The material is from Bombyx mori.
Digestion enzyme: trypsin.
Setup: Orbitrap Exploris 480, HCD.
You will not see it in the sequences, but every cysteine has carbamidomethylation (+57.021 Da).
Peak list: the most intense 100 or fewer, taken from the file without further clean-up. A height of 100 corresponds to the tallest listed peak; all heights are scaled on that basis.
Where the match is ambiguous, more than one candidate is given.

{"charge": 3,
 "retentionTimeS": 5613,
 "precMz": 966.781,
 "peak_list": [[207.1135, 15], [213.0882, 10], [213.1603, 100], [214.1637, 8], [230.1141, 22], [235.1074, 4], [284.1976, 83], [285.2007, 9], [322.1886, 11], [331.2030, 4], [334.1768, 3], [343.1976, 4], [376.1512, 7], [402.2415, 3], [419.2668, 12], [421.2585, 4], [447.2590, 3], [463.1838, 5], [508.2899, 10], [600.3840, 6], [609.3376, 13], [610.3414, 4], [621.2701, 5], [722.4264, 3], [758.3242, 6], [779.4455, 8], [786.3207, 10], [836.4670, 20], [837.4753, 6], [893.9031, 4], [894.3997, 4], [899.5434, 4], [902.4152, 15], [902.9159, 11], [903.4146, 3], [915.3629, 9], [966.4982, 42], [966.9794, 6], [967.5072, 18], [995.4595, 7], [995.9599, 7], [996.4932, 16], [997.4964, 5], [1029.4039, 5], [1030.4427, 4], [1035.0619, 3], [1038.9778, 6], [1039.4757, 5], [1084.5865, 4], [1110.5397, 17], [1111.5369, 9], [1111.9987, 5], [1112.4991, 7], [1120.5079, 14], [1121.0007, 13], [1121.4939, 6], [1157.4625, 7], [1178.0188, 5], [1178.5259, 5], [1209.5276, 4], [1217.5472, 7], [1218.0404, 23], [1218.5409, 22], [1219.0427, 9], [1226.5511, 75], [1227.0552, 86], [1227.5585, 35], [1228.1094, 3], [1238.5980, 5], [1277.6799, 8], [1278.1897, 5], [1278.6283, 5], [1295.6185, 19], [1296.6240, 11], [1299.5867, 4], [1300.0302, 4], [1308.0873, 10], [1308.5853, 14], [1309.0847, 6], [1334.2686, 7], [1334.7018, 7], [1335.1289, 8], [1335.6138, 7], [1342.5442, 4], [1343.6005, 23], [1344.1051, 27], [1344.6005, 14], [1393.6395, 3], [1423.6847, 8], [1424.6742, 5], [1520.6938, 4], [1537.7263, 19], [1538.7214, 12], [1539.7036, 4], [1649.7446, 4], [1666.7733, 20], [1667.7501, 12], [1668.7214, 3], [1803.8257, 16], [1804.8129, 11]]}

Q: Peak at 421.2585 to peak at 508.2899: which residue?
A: The match is serine (S): gap 87.0314, residue mass 87.0320.

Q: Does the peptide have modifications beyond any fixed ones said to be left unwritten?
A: No.

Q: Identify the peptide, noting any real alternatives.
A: IVAYPDYSWHENQGQNCGGLTSVFR (99%)

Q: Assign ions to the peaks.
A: 322.1886 -> y2 +FR, 421.2585 -> y3 +V, 508.2899 -> y4 +S, 609.3376 -> y5 +T, 722.4264 -> y6 +L, 779.4455 -> y7 +G, 836.4670 -> y8 +G, 996.4932 -> y9 +C, 1110.5397 -> y10 +N, 1238.5980 -> y11 +Q, 1295.6185 -> y12 +G, 1423.6847 -> y13 +Q, 1537.7263 -> y14 +N, 1666.7733 -> y15 +E, 1803.8257 -> y16 +H, 902.4152 -> y16(2+), 995.4595 -> y17(2+) +W, 1038.9778 -> y18(2+) +S, 1120.5079 -> y19(2+) +Y, 1178.0188 -> y20(2+) +D, 1226.5511 -> y21(2+) +P, 1308.0873 -> y22(2+) +Y, 1343.6005 -> y23(2+) +A, 213.1603 -> b2 +IV, 284.1976 -> b3 +A, 447.2590 -> b4 +Y, 1520.6938 -> y14-NH3, 1649.7446 -> y15-NH3, 893.9031 -> y16-NH3(2+), 1111.9987 -> y19-NH3(2+), 1217.5472 -> y21-H2O(2+), 1218.0404 -> y21-NH3(2+), 419.2668 -> a4, 207.1135 -> internal-AY-CO, 213.0882 -> internal-PD, 235.1074 -> internal-AY, 334.1768 -> internal-VAY, 376.1512 -> internal-YPD, 463.1838 -> internal-PDYS, 786.3207 -> internal-PDYSWH, 214.1637 -> b2 M+1, 285.2007 -> b3 M+1, 610.3414 -> y5 M+1, 837.4753 -> y8 M+1, 894.3997 -> y16-NH3(2+) M+1, 902.9159 -> y16(2+) M+1, 903.4146 -> y16(2+) M+2, 995.9599 -> y17(2+) M+1, 997.4964 -> y9 M+1, 1039.4757 -> y18(2+) M+1, 1111.5369 -> y10 M+1, 1112.4991 -> y19-NH3(2+) M+1, 1121.0007 -> y19(2+) M+1, 1121.4939 -> y19(2+) M+2, 1178.5259 -> y20(2+) M+1, 1218.5409 -> y21-NH3(2+) M+1, 1219.0427 -> y21-NH3(2+) M+2, 1227.0552 -> y21(2+) M+1, 1227.5585 -> y21(2+) M+2, 1296.6240 -> y12 M+1, 1308.5853 -> y22(2+) M+1, 1309.0847 -> y22(2+) M+2, 1344.1051 -> y23(2+) M+1, 1344.6005 -> y23(2+) M+2, 1538.7214 -> y14 M+1

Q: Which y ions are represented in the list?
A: y2, y3, y4, y5, y6, y7, y8, y9, y10, y11, y12, y13, y14, y15, y16, y17, y18, y19, y20, y21, y22 and y23.

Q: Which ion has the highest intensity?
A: m/z 213.1603 is labelled b2, which refers to the first 2 residues (IV), charge 1+.

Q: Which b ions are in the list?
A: b2, b3 and b4.